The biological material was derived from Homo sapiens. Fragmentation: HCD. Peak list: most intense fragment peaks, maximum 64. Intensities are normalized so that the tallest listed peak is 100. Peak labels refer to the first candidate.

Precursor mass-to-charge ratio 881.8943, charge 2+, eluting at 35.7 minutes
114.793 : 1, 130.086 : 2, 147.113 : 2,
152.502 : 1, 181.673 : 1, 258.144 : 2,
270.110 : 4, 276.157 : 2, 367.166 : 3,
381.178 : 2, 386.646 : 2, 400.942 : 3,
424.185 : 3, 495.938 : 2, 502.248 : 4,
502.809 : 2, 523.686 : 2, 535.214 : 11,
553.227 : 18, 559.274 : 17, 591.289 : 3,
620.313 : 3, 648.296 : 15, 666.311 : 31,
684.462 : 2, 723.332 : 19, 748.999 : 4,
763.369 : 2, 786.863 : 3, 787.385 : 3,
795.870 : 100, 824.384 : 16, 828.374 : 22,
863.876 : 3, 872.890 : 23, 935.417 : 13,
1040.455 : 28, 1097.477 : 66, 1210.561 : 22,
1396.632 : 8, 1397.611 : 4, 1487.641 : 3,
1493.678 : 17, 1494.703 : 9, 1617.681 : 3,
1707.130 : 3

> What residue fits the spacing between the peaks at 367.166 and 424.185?
Taking the difference yields 57.019, in agreement with glycine (G), residue mass 57.021.

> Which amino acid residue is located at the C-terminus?
Lysine (K).

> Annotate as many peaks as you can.
y1+ +K 147.113 | y2+ +E 276.157 | y4+ +PE 502.248 | y5+ +G 559.274 | y8+ +GPD 828.374 | y10+ +PD 1040.455 | y11+ +G 1097.477 | y12+ +L 1210.561 | y14+ +GE 1396.632 | y15+ +P 1493.678 | y16++ +P 795.870 | y17++ +G 824.384 | b3+ +DGP 270.110 | b4+ +P 367.166 | b5+ +G 424.185 | b6+ +E 553.227 | b7+ +L 666.311 | b8+ +G 723.332 | b10+ +PD 935.417 | b16+ 1487.641 | y1-NH3+ 130.086 | y2-H2O+ 258.144 | y16-H2O++ 786.863 | b6-H2O+ 535.214 | b7-H2O+ 648.296 | precursor-H2O++ 872.890 | int. PPGE 381.178

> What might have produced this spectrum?
DGPPGELGPDGPDGPEEK, 0.99

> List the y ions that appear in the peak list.
y1, y2, y4, y5, y8, y10, y11, y12, y14, y15, y16 and y17.

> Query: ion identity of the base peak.
m/z 795.870 is identified as y16++, representing the last 16 residues (PPGELGPDGPDGPEEK), charge 2+.

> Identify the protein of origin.
U1 small nuclear ribonucleoprotein 70 kDa (SNRNP70, P08621), residues 329 to 346.